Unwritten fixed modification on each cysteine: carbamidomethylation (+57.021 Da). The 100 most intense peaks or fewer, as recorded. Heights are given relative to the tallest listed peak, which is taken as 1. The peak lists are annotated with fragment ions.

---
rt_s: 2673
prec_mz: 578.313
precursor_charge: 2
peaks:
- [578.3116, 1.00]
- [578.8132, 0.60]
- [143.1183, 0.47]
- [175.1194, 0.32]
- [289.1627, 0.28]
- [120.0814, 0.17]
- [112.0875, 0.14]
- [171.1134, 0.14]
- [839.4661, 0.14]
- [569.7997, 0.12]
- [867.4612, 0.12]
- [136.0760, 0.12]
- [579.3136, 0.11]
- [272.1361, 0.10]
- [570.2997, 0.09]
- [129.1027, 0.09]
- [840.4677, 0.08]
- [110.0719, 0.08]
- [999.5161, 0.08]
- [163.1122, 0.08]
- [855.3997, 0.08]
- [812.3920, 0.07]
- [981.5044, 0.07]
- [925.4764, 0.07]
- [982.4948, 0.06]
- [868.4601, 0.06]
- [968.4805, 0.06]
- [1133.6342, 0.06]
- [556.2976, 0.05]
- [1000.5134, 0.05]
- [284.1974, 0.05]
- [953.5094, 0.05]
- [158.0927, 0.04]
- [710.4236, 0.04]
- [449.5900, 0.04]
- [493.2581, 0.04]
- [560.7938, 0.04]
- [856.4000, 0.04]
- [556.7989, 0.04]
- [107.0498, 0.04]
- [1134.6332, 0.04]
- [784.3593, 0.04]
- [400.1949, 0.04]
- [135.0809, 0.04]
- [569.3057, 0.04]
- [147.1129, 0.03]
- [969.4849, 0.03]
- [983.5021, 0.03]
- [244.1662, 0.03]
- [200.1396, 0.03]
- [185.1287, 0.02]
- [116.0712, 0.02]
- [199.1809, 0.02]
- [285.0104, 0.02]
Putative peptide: unknown
Precursor neutral mass: 1154.611 Da

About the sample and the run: The sample analysed here came from Equus caballus. Sample details: material: synovial fluid; extract: native (no depletion). For digestion, trypsin was used. The spectra were recorded on Q Exactive.